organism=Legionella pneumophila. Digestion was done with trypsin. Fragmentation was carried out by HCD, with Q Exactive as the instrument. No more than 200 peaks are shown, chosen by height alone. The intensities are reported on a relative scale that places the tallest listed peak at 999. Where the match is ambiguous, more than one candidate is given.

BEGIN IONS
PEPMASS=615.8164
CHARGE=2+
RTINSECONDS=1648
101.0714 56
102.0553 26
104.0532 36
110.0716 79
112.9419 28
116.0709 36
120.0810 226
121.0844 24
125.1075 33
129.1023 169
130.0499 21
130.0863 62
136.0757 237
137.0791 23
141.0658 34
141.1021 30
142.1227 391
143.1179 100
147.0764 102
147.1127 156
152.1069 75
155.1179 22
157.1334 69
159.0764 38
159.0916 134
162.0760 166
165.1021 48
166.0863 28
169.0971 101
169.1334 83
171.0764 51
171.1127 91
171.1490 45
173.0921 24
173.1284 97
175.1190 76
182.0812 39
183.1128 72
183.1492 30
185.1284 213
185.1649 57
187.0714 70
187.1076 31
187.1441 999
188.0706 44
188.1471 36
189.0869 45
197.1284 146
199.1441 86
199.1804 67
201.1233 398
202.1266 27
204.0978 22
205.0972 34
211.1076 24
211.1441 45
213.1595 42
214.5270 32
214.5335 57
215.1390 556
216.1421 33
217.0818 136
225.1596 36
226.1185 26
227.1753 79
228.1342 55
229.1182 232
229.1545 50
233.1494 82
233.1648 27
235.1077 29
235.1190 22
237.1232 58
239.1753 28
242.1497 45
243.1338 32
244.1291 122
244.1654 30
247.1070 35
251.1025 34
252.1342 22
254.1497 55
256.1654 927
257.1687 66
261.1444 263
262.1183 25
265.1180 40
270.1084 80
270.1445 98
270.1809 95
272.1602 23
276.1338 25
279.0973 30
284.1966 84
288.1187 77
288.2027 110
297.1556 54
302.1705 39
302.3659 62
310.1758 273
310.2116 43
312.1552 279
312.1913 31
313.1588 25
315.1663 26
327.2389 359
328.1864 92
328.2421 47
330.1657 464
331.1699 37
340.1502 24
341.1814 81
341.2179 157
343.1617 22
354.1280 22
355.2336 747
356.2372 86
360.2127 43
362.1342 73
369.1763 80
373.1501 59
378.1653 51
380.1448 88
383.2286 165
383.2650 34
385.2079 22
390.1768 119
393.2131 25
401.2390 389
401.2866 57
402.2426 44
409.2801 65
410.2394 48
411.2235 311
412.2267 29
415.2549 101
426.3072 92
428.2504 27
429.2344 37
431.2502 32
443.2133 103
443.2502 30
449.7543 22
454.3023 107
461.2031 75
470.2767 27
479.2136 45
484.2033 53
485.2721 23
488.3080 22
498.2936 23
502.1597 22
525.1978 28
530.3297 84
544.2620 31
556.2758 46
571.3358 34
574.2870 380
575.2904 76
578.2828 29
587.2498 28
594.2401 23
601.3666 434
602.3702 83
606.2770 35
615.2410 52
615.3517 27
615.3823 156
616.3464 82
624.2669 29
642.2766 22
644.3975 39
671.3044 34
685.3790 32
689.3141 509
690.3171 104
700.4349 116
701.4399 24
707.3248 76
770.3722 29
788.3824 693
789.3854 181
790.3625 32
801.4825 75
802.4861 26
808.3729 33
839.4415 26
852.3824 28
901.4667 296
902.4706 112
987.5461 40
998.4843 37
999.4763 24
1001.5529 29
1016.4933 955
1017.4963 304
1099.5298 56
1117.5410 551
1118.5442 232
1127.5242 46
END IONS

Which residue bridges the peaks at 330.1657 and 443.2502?
The separation is 113.0845, consistent with leucine or isoleucine (L/I) at residue mass 113.0841.

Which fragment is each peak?
- 147.1127: y1
- 310.1758: y2
- 411.2235: y3
- 574.2870: y4
- 689.3141: y5
- 788.3824: y6
- 901.4667: y7
- 1016.4933: y8
- 1117.5410: y9
- 215.1390: b2
- 330.1657: b3
- 443.2502: b4
- 129.1023: y1-H2O
- 130.0863: y1-NH3
- 393.2131: y3-H2O
- 556.2758: y4-H2O
- 671.3044: y5-H2O
- 770.3722: y6-H2O
- 998.4843: y8-H2O
- 1099.5298: y9-H2O
- 197.1284: b2-H2O
- 312.1552: b3-H2O
- 187.1441: a2
- 302.1705: a3
- 415.2549: a4
- 185.1649: int(IV-CO)
- 189.0869: int(TD-CO)
- 201.1233: int(DI-CO)
- 213.1595: int(IV)
- 217.0818: int(TD)
- 229.1182: int(DI)
- 237.1232: int(YT-CO)
- 247.1070: int(YT-H2O)
- 251.1025: int(DY-CO)
- 265.1180: int(YT)
- 279.0973: int(DY)
- 328.1864: int(DIV)
- 362.1342: int(DYT-H2O)
- 378.1653: int(VDY)
- 380.1448: int(DYT)
- 429.2344: int(TDIV)
- 443.2133: int(DIVD)
- 479.2136: int(VDYT)
- 136.0757: Imm-Y
- 137.0791: Imm-Y M+1
- 188.1471: a2 M+1
- 202.1266: int(DI-CO) M+1
- 216.1421: b2 M+1
- 313.1588: b3-H2O M+1
- 331.1699: b3 M+1
- 412.2267: y3 M+1
- 575.2904: y4 M+1
- 690.3171: y5 M+1
- 789.3854: y6 M+1
- 902.4706: y7 M+1
- 1017.4963: y8 M+1
- 1118.5442: y9 M+1

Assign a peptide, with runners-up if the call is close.
1. ITDIVDYTYK | 0.99

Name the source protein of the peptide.
S49 family peptidase (sppA, A0A378K8U2), residues 279 to 288 (shared; other genes: 3).